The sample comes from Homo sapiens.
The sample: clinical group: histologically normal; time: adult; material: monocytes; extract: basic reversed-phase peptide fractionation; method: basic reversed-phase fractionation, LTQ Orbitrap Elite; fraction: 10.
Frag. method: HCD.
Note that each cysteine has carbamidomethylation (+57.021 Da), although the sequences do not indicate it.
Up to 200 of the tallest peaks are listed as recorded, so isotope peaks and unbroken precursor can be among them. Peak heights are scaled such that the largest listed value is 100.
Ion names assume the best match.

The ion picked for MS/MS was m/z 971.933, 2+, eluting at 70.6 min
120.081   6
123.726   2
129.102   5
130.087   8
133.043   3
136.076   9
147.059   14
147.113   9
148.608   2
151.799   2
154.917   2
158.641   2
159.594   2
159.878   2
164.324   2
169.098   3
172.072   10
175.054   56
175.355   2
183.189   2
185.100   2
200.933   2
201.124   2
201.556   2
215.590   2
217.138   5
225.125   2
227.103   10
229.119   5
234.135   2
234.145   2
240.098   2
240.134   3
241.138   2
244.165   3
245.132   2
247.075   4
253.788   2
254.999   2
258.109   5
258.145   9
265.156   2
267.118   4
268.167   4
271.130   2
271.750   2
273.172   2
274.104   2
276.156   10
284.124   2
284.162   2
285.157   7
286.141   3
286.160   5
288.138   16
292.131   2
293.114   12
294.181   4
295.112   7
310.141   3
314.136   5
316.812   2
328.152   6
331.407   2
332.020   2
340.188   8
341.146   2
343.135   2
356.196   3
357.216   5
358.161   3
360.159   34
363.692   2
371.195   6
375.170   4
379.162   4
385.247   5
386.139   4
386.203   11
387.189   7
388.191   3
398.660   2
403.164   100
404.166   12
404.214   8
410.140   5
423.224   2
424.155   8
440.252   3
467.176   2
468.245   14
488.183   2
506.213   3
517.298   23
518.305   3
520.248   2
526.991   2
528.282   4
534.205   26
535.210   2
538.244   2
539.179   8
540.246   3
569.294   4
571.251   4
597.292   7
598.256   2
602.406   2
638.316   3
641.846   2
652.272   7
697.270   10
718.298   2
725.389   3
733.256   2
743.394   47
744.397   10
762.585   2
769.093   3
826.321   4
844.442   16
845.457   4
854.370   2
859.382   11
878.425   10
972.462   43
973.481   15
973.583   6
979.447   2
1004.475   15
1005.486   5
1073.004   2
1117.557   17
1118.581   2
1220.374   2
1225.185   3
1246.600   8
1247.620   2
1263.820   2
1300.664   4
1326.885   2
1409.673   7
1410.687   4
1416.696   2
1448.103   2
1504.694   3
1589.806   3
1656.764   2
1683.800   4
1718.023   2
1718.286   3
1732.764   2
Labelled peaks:
mz,ion
129.102,y1-H2O
130.087,y1-NH3
133.043,immonium C(cam)
136.076,immonium Y
147.059,a1
147.113,y1
175.054,b1
201.124,internal LD-CO
227.103,internal PE
229.119,internal LD
240.098,internal QE-H2O
247.075,internal DM
258.109,internal QE
258.145,y2-H2O
267.118,internal MY-CO
276.156,y2
288.138,b2
293.114,internal YE
295.112,internal MY
310.141,internal TPE-H2O
328.152,internal TPE
340.188,internal PEL
360.159,internal LDM
371.195,internal ELQ
375.170,a3
386.203,y3-H2O
387.189,y3-NH3
388.191,y3-NH3 isotope
403.164,b3
404.166,b3 isotope
404.214,y3
410.140,internal DMY
424.155,internal MYE
468.245,internal PELQ
488.183,internal CTPE
506.213,a4
517.298,y4
518.305,y4 isotope
534.205,b4
535.210,b4 isotope
539.179,internal DMYE
597.292,internal PELQE
697.270,b5
725.389,y6-H2O
743.394,y6
744.397,y6 isotope
844.442,y7
1004.475,y8
1005.486,y8 isotope
1117.557,y9
1246.600,y10
1409.673,y11
1410.687,y11 isotope
Possible peptides:
  [Carbamyl]-MLDMYELCTPELQEK: high
Modifications: carbamylation on the N-terminus | Formula: C82H131N19O29S3 | Bonds covered: 13 of 14 | From protein: Ubiquitin carboxyl-terminal hydrolase 14 (USP14, P54578) | Taxon: Homo sapiens | Neutral mass: 1941.851 Da